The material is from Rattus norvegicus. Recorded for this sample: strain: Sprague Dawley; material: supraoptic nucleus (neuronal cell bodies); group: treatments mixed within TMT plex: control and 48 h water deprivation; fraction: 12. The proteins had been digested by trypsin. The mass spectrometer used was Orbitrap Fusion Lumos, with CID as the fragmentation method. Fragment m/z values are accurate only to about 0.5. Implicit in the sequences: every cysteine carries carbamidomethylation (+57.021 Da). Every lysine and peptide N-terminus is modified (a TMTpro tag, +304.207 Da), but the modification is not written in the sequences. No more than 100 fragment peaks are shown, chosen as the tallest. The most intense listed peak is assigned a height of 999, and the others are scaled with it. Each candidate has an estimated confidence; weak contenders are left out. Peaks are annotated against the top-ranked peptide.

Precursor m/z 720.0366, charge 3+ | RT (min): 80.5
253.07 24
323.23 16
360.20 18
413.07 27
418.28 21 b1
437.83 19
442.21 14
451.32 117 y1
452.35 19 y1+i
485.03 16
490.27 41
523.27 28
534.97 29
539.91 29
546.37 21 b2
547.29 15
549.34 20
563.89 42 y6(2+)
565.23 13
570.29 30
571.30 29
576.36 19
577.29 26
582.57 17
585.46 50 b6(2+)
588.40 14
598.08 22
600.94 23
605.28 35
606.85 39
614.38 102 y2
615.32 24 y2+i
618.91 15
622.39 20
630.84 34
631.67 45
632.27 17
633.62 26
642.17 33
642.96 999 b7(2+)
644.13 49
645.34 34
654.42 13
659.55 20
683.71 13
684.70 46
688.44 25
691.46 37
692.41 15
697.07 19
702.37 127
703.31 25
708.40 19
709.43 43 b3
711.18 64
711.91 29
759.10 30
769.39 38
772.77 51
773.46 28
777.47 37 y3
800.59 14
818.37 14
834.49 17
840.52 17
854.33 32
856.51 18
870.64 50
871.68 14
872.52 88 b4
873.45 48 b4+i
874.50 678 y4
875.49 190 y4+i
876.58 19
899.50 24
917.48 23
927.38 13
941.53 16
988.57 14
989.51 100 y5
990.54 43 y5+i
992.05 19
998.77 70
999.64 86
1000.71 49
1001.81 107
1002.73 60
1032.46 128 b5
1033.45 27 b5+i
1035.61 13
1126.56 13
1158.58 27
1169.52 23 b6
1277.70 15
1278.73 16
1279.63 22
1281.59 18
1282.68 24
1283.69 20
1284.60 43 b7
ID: IQYYCHDPYYK (very strong)
Mass error: +1.4 ppm
Explained intensity: 56%
Bonds covered: 10 of 10
Measured neutral mass: 2157.088 Da
Order not shown by the fragments: none